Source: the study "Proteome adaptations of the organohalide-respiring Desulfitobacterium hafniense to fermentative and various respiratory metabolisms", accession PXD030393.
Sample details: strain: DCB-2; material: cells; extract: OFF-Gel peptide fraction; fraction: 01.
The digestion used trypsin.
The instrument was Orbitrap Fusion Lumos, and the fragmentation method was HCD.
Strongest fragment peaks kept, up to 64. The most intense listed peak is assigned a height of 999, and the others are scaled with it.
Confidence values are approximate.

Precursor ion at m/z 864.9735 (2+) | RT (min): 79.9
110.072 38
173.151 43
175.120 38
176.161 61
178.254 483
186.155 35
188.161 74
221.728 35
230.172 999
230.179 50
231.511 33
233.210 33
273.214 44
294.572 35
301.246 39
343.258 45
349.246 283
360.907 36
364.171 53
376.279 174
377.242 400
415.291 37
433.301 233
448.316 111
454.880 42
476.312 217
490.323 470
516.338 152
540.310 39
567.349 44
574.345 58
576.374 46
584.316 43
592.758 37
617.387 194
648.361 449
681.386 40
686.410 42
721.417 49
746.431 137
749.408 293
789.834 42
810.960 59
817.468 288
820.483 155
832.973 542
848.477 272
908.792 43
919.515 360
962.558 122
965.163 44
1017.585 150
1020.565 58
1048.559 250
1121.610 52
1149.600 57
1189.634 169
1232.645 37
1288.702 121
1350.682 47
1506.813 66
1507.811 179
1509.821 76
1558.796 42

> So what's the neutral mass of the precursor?
1727.932 Da, i.e. (m/z − 1.00728) × 2.

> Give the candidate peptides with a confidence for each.
[+229.1629]-FVGDTVAETM[+15.9949]GK[+229.1629]
Confidence: 99%
Next best: none

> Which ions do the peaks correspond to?
y1 +K[+229.1629] at 376.279, y2 +G at 433.301, y4 +TM[+15.9949] at 681.386, b1 +[+229.1629]-F at 377.242, b2 +V at 476.312, b4 +GD at 648.361, b5 +T at 749.408, b6 +V at 848.477, b7 +A at 919.515, b8 +E at 1048.559, b9 +T at 1149.600, y2-H2O at 415.291, y3-CH4SO at 516.338, y4-CH4SO at 617.387, y5-CH4SO at 746.431, y6-CH4SO at 817.468, y8-CH4SO at 1017.585, y10-CH4SO at 1189.634, y11-CH4SO at 1288.702, b10-CH4SO at 1232.645, a1 at 349.246, a2 at 448.316, a5 at 721.417, a6 at 820.483, a8 at 1020.565, a9 at 1121.610, precursor-CH4SO^2+ at 832.973, tag ion at 230.172